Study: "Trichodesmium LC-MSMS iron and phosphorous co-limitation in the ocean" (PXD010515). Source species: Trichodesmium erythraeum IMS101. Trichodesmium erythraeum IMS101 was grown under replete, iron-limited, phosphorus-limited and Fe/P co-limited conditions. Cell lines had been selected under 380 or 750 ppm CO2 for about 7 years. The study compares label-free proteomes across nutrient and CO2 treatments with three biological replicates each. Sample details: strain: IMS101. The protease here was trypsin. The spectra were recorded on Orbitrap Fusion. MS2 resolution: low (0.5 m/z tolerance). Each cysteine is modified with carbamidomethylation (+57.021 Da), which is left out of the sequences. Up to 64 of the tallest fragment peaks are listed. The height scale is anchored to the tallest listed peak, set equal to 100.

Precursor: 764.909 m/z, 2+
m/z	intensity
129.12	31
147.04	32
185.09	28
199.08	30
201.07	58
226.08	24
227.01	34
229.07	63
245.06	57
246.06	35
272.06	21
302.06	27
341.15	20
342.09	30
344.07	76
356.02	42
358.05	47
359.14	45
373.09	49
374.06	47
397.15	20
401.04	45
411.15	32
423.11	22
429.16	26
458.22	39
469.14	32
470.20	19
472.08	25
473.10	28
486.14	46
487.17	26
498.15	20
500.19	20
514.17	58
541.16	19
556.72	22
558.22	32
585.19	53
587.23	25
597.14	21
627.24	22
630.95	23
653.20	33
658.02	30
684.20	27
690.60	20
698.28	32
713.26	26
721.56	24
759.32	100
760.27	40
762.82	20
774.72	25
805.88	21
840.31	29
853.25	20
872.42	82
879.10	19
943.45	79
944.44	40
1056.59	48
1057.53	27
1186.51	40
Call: VEDELAIGDEVIVK - 99%
Modified residues: none; Calculated monoisotopic mass: 1527.8032 Da; Cleavages seen: 9 of 13; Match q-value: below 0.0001; From protein: Polyribonucleotide nucleotidyltransferase (pnp, Q115K2); Position in protein: 672-685; Taxon: Trichodesmium erythraeum; Measured neutral mass: 1527.803 Da
What each peak is: 147.04 y1 | 201.07 a2 | 229.07 b2 | 341.15 y3-H2O | 344.07 b3 | 458.22 y4 | 473.10 b4 | 558.22 a5 | 587.23 y5 | 759.32 y7 | 760.27 y7 iso1 | 872.42 y8 | 943.45 y9 | 944.44 y9 iso1 | 1056.59 y10 | 1057.53 y10 iso1